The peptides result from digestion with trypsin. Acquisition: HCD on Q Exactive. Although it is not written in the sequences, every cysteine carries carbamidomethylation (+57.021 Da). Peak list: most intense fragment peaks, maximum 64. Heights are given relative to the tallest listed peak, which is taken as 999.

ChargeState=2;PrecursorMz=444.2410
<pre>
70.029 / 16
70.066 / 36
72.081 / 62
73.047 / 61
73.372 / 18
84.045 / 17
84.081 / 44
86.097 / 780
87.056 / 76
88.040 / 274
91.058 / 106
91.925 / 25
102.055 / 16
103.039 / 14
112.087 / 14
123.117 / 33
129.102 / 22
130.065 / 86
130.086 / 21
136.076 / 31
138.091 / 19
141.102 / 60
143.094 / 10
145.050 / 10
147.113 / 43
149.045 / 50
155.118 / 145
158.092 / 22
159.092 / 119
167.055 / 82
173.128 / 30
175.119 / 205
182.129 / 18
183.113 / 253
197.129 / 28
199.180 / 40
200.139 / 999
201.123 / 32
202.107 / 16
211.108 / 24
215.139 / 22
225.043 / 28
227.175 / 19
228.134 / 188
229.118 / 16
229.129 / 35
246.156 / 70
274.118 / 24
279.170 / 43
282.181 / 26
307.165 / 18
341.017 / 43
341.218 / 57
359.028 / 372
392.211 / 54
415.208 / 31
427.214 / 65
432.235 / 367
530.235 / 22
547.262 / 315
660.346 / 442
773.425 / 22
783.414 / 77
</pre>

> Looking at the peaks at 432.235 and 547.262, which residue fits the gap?
For a gap of 115.027, the match is aspartate (D), with residue mass 115.027.

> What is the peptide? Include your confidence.
NLLDWAR (confidence 99%)

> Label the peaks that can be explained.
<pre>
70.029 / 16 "?"
70.066 / 36 "?"
72.081 / 62 "?"
73.047 / 61 "?"
73.372 / 18 "?"
84.045 / 17 "?"
84.081 / 44 "?"
86.097 / 780 "L/I immonium"
87.056 / 76 "a1"
88.040 / 274 "D immonium"
91.058 / 106 "?"
91.925 / 25 "?"
102.055 / 16 "?"
103.039 / 14 "?"
112.087 / 14 "R-NH3 immonium"
123.117 / 33 "?"
129.102 / 22 "?"
130.065 / 86 "?"
130.086 / 21 "?"
136.076 / 31 "?"
138.091 / 19 "?"
141.102 / 60 "?"
143.094 / 10 "?"
145.050 / 10 "?"
147.113 / 43 "?"
149.045 / 50 "?"
155.118 / 145 "?"
158.092 / 22 "y1-NH3"
159.092 / 119 "W immonium"
167.055 / 82 "?"
173.128 / 30 "?"
175.119 / 205 "y1"
182.129 / 18 "?"
183.113 / 253 "?"
197.129 / 28 "?"
199.180 / 40 "int(LL-CO)"
200.139 / 999 "a2"
201.123 / 32 "int(LD-CO)"
202.107 / 16 "?"
211.108 / 24 "b2-NH3"
215.139 / 22 "?"
225.043 / 28 "?"
227.175 / 19 "int(LL)"
228.134 / 188 "b2"
229.118 / 16 "int(LD)"
229.129 / 35 "y2-NH3"
246.156 / 70 "y2"
274.118 / 24 "?"
279.170 / 43 "?"
282.181 / 26 "?"
307.165 / 18 "?"
341.017 / 43 "?"
341.218 / 57 "b3"
359.028 / 372 "?"
392.211 / 54 "?"
415.208 / 31 "y3-NH3"
427.214 / 65 "?"
432.235 / 367 "y3"
530.235 / 22 "y4-NH3"
547.262 / 315 "y4"
660.346 / 442 "y5"
773.425 / 22 "y6"
783.414 / 77 "?"
</pre>

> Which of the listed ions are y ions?
y1, y2, y3, y4, y5 and y6.

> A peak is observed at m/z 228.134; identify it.
What appears at m/z 228.134 is b2, namely the first 2 residues (NL), charge 1+.

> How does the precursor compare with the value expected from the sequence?
The calculated m/z is 444.2403, so the error is +1.5 ppm.

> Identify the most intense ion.
The peak at m/z 200.139 is a2: the first 2 residues (NL), charge 1+, minus CO.